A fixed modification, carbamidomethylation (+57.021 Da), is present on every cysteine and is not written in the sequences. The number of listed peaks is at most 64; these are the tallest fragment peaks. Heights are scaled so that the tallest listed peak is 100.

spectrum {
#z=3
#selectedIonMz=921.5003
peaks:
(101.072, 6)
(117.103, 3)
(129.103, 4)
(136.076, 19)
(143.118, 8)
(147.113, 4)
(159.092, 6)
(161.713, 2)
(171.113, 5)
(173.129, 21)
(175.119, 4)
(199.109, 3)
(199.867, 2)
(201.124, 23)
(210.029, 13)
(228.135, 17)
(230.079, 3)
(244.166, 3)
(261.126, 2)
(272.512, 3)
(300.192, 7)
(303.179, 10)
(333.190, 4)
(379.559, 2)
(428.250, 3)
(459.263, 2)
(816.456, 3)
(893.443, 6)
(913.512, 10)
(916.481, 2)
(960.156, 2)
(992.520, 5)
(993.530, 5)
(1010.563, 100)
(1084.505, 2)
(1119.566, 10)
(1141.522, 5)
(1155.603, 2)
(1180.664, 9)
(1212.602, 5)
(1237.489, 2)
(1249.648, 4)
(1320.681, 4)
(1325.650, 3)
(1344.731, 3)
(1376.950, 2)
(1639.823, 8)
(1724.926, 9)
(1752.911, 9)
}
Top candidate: SIVQPAGRPEVDAVYGIPPTVAIEQR
Assignment confidence: strong, 90%
Formula: C123H200N34O38
Monoisotopic mass: 2761.4763 Da
Intensity explained: 74%
Backbone bonds with an ion: 12 of 25
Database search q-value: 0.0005
Protein: UvrABC system protein A (uvrA2, Q0K0W6)
Peak annotations: 175.119 (y1+), 303.179 (y2+), 816.456 (y7+), 913.512 (y8+), 1010.563 (y9+), 1180.664 (y11+), 201.124 (b2+), 300.192 (b3+), 428.250 (b4+), 1249.648 (b12+), 1320.681 (b13+), 1639.823 (b16+), 1752.911 (b17+), 993.530 (y9-NH3+), 916.481 (b18-H2O++), 173.129 (a2+), 1724.926 (a17+), 143.118 (int(AV-CO)), 171.113 (int(AV)), 199.109 (int(PT)), 228.135 (int(VQ)), 101.072 (imm. Q), 136.076 (imm. Y)

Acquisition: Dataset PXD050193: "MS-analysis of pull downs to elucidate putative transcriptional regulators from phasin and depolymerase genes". Species of origin: Cupriavidus necator H16. The digesting enzyme was trypsin. The spectra were recorded on Q Exactive HF. Peaks come from MaxQuant's processed lists, in which most multiply charged fragments are given as 1+.